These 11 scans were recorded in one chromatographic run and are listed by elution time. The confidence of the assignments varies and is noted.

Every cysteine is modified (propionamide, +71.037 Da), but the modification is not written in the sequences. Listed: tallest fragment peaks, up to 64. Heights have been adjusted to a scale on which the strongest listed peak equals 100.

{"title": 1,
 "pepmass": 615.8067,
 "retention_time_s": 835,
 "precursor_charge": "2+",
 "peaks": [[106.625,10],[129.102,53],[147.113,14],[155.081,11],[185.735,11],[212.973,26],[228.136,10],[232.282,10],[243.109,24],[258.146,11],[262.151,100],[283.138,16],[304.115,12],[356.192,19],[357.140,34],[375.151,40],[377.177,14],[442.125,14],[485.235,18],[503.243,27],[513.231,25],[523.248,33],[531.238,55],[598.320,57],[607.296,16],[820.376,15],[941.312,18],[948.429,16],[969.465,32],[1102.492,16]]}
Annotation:
262.151: y2
283.138: internal GPGA
377.177: y3
485.235: b11²⁺
523.248: y11²⁺
607.296: p-NH3²⁺
820.376: y8
948.429: y10
969.465: b11
Candidate: KGPGAGSALDDSR [very high]
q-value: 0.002 | Residues whose order the peaks leave open: K1-G2, G4-A5, G6-D10, S12-R13

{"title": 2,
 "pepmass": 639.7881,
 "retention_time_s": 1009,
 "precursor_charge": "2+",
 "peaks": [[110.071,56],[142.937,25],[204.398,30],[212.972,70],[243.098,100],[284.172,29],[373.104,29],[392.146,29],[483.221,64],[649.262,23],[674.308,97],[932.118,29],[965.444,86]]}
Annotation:
110.071: Imm-H
243.098: b2
483.221: y9²⁺
674.308: y6
965.444: y9
Candidate: [+42.0106]-AEAPGHPGSEER [high]
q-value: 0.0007 | Residues whose order the peaks leave open: A1-E2, P4-H6, P7-R12

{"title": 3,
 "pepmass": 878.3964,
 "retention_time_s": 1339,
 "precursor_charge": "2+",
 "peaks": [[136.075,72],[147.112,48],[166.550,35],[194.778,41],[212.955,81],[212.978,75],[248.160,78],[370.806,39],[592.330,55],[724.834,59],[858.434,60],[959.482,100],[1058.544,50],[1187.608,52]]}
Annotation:
136.075: Imm-Y
147.112: y1
248.160: y2
592.330: y6
724.834: y13²⁺
858.434: y8
959.482: y9
1058.544: y10
1187.608: y11
Candidate: GSYSCEVTHEGSTVTK [very high]
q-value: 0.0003 | Residues whose order the peaks leave open: G1-Y3, S4-C5, H9-E10, G11-V14

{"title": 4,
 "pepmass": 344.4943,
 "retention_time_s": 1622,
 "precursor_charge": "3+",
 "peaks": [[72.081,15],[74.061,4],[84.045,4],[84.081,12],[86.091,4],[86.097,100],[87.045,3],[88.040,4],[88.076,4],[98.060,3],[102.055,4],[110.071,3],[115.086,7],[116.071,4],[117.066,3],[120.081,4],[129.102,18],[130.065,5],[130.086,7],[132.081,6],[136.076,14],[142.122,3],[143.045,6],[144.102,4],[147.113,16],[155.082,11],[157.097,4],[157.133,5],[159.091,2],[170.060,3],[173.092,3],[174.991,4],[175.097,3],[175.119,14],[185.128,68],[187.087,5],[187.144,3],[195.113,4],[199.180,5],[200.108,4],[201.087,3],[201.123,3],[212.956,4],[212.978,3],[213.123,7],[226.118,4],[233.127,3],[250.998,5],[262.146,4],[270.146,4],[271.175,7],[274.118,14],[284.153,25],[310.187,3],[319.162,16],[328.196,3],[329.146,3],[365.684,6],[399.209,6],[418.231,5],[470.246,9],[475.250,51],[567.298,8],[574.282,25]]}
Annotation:
88.040: a1
110.071: Imm-H
136.076: Imm-Y
159.091: Imm-W
175.119: y1
200.108: y3²⁺
274.118: a2
284.153: y5²⁺
365.684: y6²⁺
399.209: y3
470.246: y4
567.298: y5
Candidate: DWYPAHSR [very high]
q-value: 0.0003 | Residues whose order the peaks leave open: D1-W2, H6-S7

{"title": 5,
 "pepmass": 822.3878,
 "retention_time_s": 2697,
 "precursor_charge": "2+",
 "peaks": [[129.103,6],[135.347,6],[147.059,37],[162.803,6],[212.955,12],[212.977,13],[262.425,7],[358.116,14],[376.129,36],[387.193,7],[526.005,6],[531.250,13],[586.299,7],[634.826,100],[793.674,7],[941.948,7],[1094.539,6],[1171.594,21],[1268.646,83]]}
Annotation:
358.116: b3-H2O
376.129: b3
387.193: y3
531.250: y5
586.299: y11²⁺
634.826: y12²⁺
1171.594: y11
1268.646: y12
Candidate: NSCPPTSELLGSPDR [high]
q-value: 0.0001 | Residues whose order the peaks leave open: N1-C3, P5-L10, G11-S12, P13-R15

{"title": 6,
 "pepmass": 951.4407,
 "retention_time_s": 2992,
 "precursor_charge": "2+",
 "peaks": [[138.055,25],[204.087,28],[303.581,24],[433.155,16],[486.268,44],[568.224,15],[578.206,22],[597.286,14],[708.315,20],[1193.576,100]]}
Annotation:
433.155: b4
486.268: y4
578.206: b5-H2O
597.286: y10²⁺
708.315: internal PLNHMD
1193.576: y10
Candidate: TDDTYIPLNHMDPNQK [low]

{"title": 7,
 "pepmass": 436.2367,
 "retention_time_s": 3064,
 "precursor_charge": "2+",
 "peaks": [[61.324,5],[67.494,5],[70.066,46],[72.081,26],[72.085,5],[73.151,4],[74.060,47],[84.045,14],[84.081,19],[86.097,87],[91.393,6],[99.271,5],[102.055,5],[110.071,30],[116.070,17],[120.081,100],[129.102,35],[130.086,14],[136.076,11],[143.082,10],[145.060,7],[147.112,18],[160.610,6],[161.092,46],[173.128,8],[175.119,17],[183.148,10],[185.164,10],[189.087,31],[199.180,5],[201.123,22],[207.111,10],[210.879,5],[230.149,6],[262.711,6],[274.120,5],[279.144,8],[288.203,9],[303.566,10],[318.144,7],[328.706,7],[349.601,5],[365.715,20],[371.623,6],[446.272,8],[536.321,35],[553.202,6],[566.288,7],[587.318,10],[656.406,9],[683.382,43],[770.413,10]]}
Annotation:
74.060: a1
86.097: Imm-L/I
120.081: Imm-F
161.092: a2
175.119: y1
189.087: b2
288.203: y2
318.144: b3-H2O
536.321: y4
683.382: y5
770.413: y6
Candidate: TSFTFLR [very high]
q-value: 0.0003 | Residues whose order the peaks leave open: T4-F5

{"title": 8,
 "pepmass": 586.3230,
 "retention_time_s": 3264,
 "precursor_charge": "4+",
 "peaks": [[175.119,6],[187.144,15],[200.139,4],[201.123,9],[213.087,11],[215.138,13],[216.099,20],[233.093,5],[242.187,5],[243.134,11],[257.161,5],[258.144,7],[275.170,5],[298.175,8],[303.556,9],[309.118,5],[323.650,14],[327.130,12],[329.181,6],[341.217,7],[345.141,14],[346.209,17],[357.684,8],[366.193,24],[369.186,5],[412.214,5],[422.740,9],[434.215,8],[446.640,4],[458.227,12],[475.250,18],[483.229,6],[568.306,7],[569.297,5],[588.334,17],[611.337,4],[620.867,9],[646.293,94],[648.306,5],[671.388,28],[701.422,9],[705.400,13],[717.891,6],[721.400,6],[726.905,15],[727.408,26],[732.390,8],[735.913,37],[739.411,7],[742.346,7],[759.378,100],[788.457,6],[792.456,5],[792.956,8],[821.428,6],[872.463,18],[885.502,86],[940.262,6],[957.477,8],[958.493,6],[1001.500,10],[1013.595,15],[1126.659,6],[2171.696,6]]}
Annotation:
201.123: internal SI
213.087: internal PD
215.138: internal IE-CO
216.099: internal TN
242.187: internal IK
243.134: internal IE
257.161: y2-H2O
258.144: y2-NH3
275.170: y2
298.175: internal PSI
323.650: b5²⁺
327.130: internal ETN-H2O
329.181: y3-NH3
345.141: internal ETN
346.209: y3
369.186: internal RPD
434.215: b3
458.227: y4-NH3
475.250: y4
483.229: internal NRPD
588.334: y5
611.337: internal PSILEA
620.867: y11²⁺
646.293: b5
671.388: y12²⁺
701.422: y6
726.905: y13-H2O²⁺
727.408: y13-NH3²⁺
735.913: y13²⁺
742.346: b6-NH3
759.378: b6
788.457: y7
792.456: y14²⁺
792.956: y14²⁺ iso1
821.428: b14²⁺
872.463: b7
885.502: y8
1001.500: b8
1013.595: y9
Candidate: YNRPDIIETNIKPSILEAQK [very high]
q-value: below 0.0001 | Residues whose order the peaks leave open: Y1-R3, P4-D5, N10-I11, Q19-K20

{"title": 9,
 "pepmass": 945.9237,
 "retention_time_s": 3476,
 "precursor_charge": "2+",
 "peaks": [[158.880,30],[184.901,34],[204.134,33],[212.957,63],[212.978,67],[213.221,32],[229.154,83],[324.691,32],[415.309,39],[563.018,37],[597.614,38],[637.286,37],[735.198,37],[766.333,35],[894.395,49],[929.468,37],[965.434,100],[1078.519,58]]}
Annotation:
204.134: y2
637.286: y6
766.333: y7
894.395: y8
965.434: y9
1078.519: y10
Candidate: TSDFNTFLAQEGCTTGK [high]
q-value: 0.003 | Residues whose order the peaks leave open: T1-F7, G12-T15, G16-K17

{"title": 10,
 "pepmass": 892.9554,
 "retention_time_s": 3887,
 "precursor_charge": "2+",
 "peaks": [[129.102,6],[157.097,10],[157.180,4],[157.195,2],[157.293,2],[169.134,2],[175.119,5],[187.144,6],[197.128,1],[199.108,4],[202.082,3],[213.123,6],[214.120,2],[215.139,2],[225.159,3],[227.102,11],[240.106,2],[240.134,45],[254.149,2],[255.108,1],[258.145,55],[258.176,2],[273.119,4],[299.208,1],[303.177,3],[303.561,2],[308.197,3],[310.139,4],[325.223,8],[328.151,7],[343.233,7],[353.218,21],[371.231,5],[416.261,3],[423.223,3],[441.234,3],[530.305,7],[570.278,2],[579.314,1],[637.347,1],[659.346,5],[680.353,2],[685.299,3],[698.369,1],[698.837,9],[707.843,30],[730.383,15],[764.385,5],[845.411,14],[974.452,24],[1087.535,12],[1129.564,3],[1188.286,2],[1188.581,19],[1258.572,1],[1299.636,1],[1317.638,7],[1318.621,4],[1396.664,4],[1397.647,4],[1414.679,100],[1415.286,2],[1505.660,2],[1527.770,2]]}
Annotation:
129.102: a2
157.097: b2
175.119: y1
187.144: internal TL-CO
197.128: internal TL-H2O
199.108: internal PE-CO
215.139: internal TL
227.102: internal PE
240.134: b3-H2O
258.145: b3
303.177: y2
310.139: internal PET-H2O
328.151: internal PET
343.233: a4
353.218: b4-H2O
371.231: b4
416.261: y3
441.234: internal TLPE
530.305: y4
570.278: internal PETIE
579.314: b6-H2O
659.346: y5
685.299: internal PETIED
698.369: b7
698.837: y12-H2O²⁺
707.843: y12²⁺
730.383: y6
764.385: y13²⁺
845.411: y7
974.452: y8
1087.535: y9
1188.581: y10
1317.638: y11
1396.664: y12-H2O
1397.647: y12-NH3
1414.679: y12
1527.770: y13
Candidate: GVTLPETIEDAENLQR [very high]
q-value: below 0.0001 | Residues whose order the peaks leave open: G1-V2

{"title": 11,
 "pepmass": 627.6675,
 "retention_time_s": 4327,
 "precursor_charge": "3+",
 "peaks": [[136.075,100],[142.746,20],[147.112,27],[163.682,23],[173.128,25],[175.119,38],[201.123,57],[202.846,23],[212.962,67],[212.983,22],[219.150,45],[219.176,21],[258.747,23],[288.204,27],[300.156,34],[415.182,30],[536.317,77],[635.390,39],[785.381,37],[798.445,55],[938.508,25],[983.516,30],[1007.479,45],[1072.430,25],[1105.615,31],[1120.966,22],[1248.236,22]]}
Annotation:
136.075: Imm-Y
173.128: internal VT-CO
175.119: y1
201.123: internal VT
288.204: y2
536.317: y4
635.390: y5
785.381: b7
798.445: y6
983.516: y8
Candidate: QVVQQSDLGQYVTFLR [high]
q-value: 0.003 | Residues whose order the peaks leave open: Q1-D7, G9-Q10, T13-F14

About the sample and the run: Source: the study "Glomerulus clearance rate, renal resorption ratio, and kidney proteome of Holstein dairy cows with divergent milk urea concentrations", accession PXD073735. Sample organism: Bos taurus. The sample: strain: German Holstein; material: kidney cortex and medulla; medium: total mixed ration, 15% crude protein. Digestion protease: trypsin. The mass spectrometer was Q Exactive HF.